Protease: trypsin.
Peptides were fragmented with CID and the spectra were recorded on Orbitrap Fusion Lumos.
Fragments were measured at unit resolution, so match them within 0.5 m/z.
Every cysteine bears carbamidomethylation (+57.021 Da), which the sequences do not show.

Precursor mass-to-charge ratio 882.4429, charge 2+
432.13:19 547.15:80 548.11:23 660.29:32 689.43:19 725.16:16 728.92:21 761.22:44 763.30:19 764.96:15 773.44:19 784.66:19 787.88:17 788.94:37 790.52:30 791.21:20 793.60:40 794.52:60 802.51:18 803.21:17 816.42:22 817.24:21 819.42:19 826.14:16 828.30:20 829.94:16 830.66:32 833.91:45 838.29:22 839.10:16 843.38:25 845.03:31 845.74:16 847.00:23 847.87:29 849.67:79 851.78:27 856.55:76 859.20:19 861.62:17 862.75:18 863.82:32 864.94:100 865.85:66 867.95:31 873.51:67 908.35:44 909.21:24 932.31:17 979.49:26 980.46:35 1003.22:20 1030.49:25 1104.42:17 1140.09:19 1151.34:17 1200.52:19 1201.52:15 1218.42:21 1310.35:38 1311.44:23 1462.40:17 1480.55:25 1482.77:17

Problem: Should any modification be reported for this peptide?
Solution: No.

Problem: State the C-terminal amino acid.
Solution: Residue: arginine (R).

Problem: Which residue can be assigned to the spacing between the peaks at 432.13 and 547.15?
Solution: Delta = 115.02; match: aspartate (D) (residue mass 115.03).

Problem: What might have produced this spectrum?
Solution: ALVGLDDTAFTLDEQR
Reliability: near certain
Alternative assignments: none found

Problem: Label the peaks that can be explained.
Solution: y4 547.15, b9 856.55, prec-H2O²⁺ 873.51, y7 908.35, y6 761.22, y11 1310.35, y5 660.29, y14²⁺ 790.52, y8 979.49, y13 1480.55, y7 13C 909.21, y15²⁺ 847.00, y4 13C 548.11, y11 13C 1311.44, y3 432.13, b11 1104.42